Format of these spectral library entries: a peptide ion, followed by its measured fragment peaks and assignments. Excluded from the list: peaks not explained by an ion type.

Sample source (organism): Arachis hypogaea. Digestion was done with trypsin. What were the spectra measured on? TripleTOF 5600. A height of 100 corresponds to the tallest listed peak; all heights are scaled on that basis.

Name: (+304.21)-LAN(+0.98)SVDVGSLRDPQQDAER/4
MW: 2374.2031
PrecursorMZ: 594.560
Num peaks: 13
175.120 94 y1
305.215 44 intact tag
375.199 55 y3
418.293 96 b1
489.340 51 b2
604.357 86 b3
673.372 66 b4-18
691.391 47 b4
735.873 26 y13^2+
843.399 74 y7
905.499 46 b6
1371.668 100 y12
1585.749 48 y14
Match confidence: confident, 99%

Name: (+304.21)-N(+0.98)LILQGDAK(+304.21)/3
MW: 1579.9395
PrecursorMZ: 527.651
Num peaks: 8
305.209 21 intact tag
420.233 64 b1
451.317 100 y1
468.275 55 y6^2+
505.337 25 a2
533.316 67 b2
646.405 55 b3
694.404 33 y4
Match confidence: fairly confident, 95%

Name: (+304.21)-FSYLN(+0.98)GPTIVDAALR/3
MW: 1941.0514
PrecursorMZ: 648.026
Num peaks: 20
136.077 73 imm. Y
175.119 59 y1
258.107 24 int(DAA)
271.176 20 y2-17
305.211 26 intact tag
424.289 22 a1
430.281 100 y4
452.274 61 b1
511.318 23 a2
521.297 56 b2-18
539.312 77 b2
545.302 55 y5
644.374 83 y6
674.375 28 a3
684.357 39 b3-18
702.378 57 b3
757.454 31 y7
858.505 30 y8
987.499 23 b6
1127.612 22 y11
Match confidence: confident, 98%

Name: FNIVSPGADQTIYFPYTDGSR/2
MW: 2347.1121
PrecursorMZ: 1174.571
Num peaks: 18
175.119 9 y1
245.092 9 b2-17
262.121 100 b2
319.171 47 y3
341.146 14 int(PGAD)
347.211 9 a3
375.205 51 b3
434.196 7 y4
474.265 9 b4
561.305 14 b5
786.404 7 b8
795.348 46 y7
894.417 26 y16^2+
942.424 24 y8
1105.508 27 y9
1319.601 12 y11
1447.683 7 y12
1874.856 17 y17
Match confidence: confident, 99%